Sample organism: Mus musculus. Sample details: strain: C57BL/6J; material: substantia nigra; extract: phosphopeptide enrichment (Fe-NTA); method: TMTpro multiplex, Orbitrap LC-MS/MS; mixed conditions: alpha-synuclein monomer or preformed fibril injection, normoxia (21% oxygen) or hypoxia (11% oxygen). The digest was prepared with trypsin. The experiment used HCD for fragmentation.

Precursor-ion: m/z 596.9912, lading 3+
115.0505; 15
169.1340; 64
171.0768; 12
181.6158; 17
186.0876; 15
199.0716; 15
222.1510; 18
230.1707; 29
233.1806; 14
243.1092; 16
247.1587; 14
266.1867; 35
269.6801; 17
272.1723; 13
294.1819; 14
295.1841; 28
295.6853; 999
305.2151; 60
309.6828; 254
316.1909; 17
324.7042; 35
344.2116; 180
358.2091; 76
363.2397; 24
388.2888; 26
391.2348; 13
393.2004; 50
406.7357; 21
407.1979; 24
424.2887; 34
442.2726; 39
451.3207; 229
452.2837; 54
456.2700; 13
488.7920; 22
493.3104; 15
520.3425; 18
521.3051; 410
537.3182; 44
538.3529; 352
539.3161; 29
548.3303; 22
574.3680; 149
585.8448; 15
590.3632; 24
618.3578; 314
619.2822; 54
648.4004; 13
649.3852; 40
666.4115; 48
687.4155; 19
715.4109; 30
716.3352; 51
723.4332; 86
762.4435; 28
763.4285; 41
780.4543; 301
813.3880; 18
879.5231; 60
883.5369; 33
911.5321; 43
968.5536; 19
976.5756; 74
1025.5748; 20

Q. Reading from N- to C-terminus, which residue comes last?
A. K, lysine.

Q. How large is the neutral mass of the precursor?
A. Applying (m/z − 1.00728) × 3 yields 1787.952 Da.

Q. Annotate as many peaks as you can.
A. 115.0505 int(GG), 186.0876 int(GQ), 243.1092 int(GGQ), 269.6801 y2++, 294.1819 int(PPV), 305.2151 cleaved tag, 324.7042 y3-H2O++, 391.2348 int(PPPV), 424.2887 a1, 451.3207 y1, 452.2837 b1, 488.7920 y7++, 520.3425 y2-H2O, 521.3051 b2-H3PO4, 537.3182 y8++, 538.3529 y2, 585.8448 y9++, 618.3578 b3-H3PO4, 619.2822 b2, 648.4004 y3-H2O, 649.3852 y3-NH3, 666.4115 y3, 715.4109 b4-H3PO4, 716.3352 b3, 723.4332 y4, 762.4435 y5-H2O, 763.4285 y5-NH3, 780.4543 y5, 813.3880 b4, 879.5231 y6, 911.5321 b6-H3PO4, 968.5536 b7-H3PO4, 976.5756 y7, 1025.5748 b8-H3PO4

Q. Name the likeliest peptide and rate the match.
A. {"[+304.2071]-FS[+79.9663]PPPVGGQSK[+304.2071]": 0.99}